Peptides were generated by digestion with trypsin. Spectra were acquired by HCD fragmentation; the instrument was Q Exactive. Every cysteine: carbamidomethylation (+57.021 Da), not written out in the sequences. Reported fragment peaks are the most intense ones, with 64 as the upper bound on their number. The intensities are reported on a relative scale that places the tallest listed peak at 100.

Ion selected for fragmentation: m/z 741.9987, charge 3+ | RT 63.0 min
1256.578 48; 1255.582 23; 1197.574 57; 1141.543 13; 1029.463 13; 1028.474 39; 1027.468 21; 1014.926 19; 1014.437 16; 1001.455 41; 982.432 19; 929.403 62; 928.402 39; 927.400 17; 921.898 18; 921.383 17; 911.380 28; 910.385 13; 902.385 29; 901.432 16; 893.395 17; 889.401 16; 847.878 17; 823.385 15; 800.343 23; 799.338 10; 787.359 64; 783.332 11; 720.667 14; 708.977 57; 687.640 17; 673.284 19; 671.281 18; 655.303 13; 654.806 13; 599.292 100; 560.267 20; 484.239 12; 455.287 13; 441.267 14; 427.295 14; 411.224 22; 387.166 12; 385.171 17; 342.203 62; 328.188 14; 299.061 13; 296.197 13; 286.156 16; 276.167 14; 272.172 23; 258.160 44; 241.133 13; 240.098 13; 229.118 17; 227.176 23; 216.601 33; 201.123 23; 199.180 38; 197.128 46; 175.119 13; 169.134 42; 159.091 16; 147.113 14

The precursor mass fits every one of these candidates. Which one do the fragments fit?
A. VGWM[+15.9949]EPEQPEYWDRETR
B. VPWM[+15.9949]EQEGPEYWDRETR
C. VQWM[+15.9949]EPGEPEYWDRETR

Choice B, VPWM[+15.9949]EQEGPEYWDRETR.

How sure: 99%
Matched peaks: y1 +R (175.119) | y2 +T (276.167) | y10^2+ (654.806) | y13^2+ +EQE (847.878) | y14^2+ +M[+15.9949] (921.383) | y15^2+ +W (1014.437) | y16^3+ +P (708.977) | b2 +VP (197.128) | b6 (787.359) | b14^2+ (910.385) | y2-H2O (258.160) | y15-CH4SO^2+ (982.432) | a2 (169.134) | precursor-CH4SO^3+ (720.667) | immonium W (159.091) | y10^2+ isotope (655.303)
Probably mixed in: LLDLVQQSCNYK, 2+, precursor 740.88. Ions: y1 (147.113) | b2 (227.176) | b3 (342.203) | b4 (455.287) | y5 (671.281) | y6 (799.338) | y7 (927.400)